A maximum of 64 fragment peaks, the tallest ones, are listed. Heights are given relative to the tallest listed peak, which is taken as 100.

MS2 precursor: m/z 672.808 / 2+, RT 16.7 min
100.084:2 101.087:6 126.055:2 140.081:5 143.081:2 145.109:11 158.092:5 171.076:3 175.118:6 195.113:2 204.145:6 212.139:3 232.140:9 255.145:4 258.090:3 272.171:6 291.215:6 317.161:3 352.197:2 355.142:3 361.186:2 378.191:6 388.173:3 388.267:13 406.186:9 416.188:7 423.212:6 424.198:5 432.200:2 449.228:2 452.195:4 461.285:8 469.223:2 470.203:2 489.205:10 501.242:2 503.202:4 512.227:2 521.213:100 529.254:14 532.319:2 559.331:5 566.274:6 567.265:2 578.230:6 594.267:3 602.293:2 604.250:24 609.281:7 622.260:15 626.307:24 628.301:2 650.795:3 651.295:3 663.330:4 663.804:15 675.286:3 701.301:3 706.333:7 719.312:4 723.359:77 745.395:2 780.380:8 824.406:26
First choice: (itraq4)-SC(pam)DTPPPC(cam)PR
Chance of being right: 0.90
Elemental formula: C52[13C]3H89N16[15N]O18S2
Bonds covered: 9 of 9
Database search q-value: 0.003
Protein match: Immunoglobulin heavy constant gamma 3 (IGHG3, P01860)
Taxon: Homo sapiens
Measured neutral mass: 1343.601 Da
Explained peaks:
ion	m/z
b(3)	521.213
y(6)	723.359
y(7)	824.406
b(4)-18	604.250
y(5)	626.307
b(4)	622.260
precursor-18^2	663.804
y(4)	529.254
tag ion	145.109
b(1)	232.140
b(2)	406.186
y(6)-17	706.333
y(5)-17	609.281
y(1)	175.118
y(2)	272.171
a(2)	378.191
a(1)	204.145
y(1)-17	158.092
y(2)-17	255.145
internal-PPPC(cam)	452.195
b(3)-18	503.202
b(5)	719.312
b(5)-18	701.301
b(2)-18	388.173
a(4)	594.267
internal-PPC(cam)	355.142
internal-PC(cam)	258.090
y(3)	432.200
internal-PP	195.113
y(4)-17	512.227

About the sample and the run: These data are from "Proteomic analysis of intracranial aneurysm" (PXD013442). The sample derives from Homo sapiens. Recorded for this sample: material: brain vessel tissue; groups in itraq mix: control and three intracranial aneurysm subgroups (pooled). The digestion used trypsin. Note that the data were acquired on LTQ Orbitrap with HCD fragmentation.